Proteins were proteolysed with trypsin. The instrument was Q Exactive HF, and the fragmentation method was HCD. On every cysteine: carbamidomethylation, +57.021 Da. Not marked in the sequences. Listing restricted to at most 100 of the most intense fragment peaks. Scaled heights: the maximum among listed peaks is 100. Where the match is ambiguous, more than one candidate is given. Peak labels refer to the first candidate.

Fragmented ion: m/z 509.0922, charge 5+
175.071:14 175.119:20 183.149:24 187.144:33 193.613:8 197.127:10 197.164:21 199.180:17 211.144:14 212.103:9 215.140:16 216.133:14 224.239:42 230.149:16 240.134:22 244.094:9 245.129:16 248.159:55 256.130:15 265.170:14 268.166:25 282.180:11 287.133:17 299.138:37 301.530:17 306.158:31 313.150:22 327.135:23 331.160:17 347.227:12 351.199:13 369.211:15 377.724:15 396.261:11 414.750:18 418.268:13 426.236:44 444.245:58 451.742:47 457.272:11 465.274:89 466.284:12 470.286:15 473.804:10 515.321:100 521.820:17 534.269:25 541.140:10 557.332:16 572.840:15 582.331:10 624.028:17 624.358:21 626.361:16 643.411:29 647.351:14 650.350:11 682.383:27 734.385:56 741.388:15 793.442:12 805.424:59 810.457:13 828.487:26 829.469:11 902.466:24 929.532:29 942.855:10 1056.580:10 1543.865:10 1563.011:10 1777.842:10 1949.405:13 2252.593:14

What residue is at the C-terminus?
Lysine [K].

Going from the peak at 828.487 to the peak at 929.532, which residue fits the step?
The match is threonine (T): gap 101.045, residue mass 101.048.

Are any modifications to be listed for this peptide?
None.

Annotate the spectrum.
175.071 (a2), 215.140 (y6+++), 230.149 (y2-H2O), 244.094 (internal DGA), 248.159 (y2), 268.166 (internal PAV), 287.133 (internal TGQ), 313.150 (b3-H2O), 331.160 (b3), 347.227 (y3), 369.211 (internal PAVT), 377.724 (y7-NH3++), 396.261 (internal KPAV), 414.750 (y8++), 418.268 (y4), 426.236 (b4-H2O), 444.245 (b4), 465.274 (y9++), 515.321 (y5), 521.820 (y10++), 557.332 (b5), 624.028 (y18+++), 624.358 (y18+++ isotope), 643.411 (y6), 741.388 (b14-H2O++), 828.487 (y8), 929.532 (y9)

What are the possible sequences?
DSKLIDGAIRDLTTITGQKPAVTK
Confidence in the match: confident
Also possible: none

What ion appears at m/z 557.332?
m/z 557.332 is due to b5, that is, the first 5 residues (DSKLI), charge 1+.

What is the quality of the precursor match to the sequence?
Calc. m/z 509.0907, error +2.8 ppm.

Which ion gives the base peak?
Peak m/z 515.321 -> y5: the last 5 residues (PAVTK), charge 1+.

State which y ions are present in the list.
y2, y3, y4, y5, y6, y8, y9, y10 and y18.